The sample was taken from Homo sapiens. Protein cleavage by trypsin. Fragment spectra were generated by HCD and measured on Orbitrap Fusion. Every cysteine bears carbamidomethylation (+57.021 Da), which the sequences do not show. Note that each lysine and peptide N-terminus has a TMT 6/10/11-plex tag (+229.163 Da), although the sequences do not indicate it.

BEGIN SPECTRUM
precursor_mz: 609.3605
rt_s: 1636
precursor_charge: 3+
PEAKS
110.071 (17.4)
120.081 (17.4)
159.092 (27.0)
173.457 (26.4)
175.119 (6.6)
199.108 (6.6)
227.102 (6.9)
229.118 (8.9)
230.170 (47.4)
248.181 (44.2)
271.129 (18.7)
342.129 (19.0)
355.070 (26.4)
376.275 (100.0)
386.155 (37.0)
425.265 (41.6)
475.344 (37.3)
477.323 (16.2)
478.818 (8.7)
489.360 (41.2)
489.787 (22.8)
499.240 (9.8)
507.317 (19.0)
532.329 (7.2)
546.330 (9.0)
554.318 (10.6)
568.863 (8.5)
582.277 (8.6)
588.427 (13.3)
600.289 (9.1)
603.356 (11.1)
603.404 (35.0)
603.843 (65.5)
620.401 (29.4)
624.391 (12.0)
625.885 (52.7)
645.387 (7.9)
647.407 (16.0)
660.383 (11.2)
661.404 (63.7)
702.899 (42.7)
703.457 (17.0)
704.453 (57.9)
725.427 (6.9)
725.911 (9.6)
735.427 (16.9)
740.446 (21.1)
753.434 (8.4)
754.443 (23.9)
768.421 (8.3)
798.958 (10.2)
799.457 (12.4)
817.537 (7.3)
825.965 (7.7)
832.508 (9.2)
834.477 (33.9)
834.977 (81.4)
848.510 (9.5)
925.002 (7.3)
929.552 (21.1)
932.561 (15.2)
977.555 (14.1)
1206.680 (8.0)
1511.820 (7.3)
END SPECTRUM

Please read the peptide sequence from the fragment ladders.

The precursor ion (m/z 609.3605, charge 3+) has a neutral mass of 1825.060 Da.

Beginning at water plus a proton (19.018), read the y ions from the C-terminus:
y1 376.275: +357.257 = K(+229.16)
y2 507.317: +131.042 = M
y3 620.401: +113.084 = L/I
y4 735.427: +115.026 = D
y5 848.510: +113.083 = L/I
y6 977.555: +129.045 = E
Beyond the last y ion, up to the whole peptide (MH+): 848.51 = unidentified residues

Combined: {848.51}ELDLMK. These steps give only the mass of each gap. L stands for leucine or isoleucine, which have the same mass.

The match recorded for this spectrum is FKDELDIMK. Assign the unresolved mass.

848.51 Da is [TMT6plex]-FK[TMT6plex]D, whose residues add up to 848.516.
The peptide's calculated mass is 1825.063 Da.

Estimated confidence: 99%
Assigned peaks: y1+ 376.275, y2+ 507.317, y3+ 620.401, y4+ 735.427, y5+ 848.510, y6+ 977.555, y8++ 725.427, b3++ 425.265, b4++ 489.787, b5++ 546.330, b6+ 1206.680, b6++ 603.843, b7++ 660.383, b8++ 725.911, parent-H2O+++ 603.356, imm F 120.081, whole tag 230.170